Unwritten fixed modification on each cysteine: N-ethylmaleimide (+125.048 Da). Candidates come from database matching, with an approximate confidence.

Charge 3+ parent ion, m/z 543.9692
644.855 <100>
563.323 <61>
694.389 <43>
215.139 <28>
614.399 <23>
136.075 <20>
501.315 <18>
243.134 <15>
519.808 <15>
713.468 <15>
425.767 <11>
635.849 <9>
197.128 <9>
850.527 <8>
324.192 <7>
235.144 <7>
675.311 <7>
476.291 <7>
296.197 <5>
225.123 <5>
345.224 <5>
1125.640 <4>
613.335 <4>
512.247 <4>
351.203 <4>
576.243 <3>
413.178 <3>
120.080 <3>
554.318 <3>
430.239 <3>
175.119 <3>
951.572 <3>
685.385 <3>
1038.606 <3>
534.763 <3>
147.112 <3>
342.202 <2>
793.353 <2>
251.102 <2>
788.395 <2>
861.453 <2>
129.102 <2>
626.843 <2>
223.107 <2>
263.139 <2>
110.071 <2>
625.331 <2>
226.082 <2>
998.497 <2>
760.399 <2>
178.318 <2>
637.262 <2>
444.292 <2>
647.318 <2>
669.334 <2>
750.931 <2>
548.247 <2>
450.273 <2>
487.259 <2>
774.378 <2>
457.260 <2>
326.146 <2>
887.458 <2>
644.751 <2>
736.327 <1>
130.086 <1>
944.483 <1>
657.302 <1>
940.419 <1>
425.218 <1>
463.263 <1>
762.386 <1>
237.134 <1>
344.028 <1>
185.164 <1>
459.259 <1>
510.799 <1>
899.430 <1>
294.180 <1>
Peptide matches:
1. ELVYSSTHVIGVGIR 0.99
Elemental formula: C73H120N20O22; Calculated monoisotopic mass: 1628.8886 Da; Precursor mass error: -1.7 ppm; Intensity explained: 83%; Bond coverage: 13 of 14; Precursor neutral mass: 1628.886 Da; Stretches of unproven order: G13-I14
Fragment assignments: {"y12(2+)": 644.855, "y11(2+)": 563.323, "y13(2+)": 694.389, "a2": 215.139, "y6": 614.399, "immonium Y": 136.075, "y5": 501.315, "b2": 243.134, "y10(2+)": 519.808, "y7": 713.468, "y8(2+)": 425.767, "y12-18(2+)": 635.849, "y8": 850.527, "b3-18": 324.192, "int. VY-28": 235.144, "y9(2+)": 476.291, "b2-18": 225.123, "y3": 345.224, "y11": 1125.640, "int. SSTH": 413.178, "y11-18(2+)": 554.318, "y12(3+)": 430.239, "y1": 175.119, "y9": 951.572, "y13-18(2+)": 685.385, "y10": 1038.606, "b3": 342.202, "int. YS": 251.102, "int. YS-28": 223.107, "int. VY": 263.139, "immonium H": 110.071, "b9-18": 998.497, "y4": 444.292, "y14(2+)": 750.931, "b4-18": 487.259, "int. STH": 326.146, "int. STHV": 425.218, "y13(3+)": 463.263, "int. HV": 237.134, "y10-18(2+)": 510.799, "b8-18": 899.430}

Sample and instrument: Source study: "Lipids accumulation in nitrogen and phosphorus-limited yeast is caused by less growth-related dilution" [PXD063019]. Species listed for the study: Yarrowia lipolytica and Rhodotorula toruloides. Sample details: strain: IFO0880; material: cells; method: label-free data-dependent acquisition, Orbitrap Fusion Lumos. Peptides were generated by digestion with trypsin. Fragmentation mode: HCD.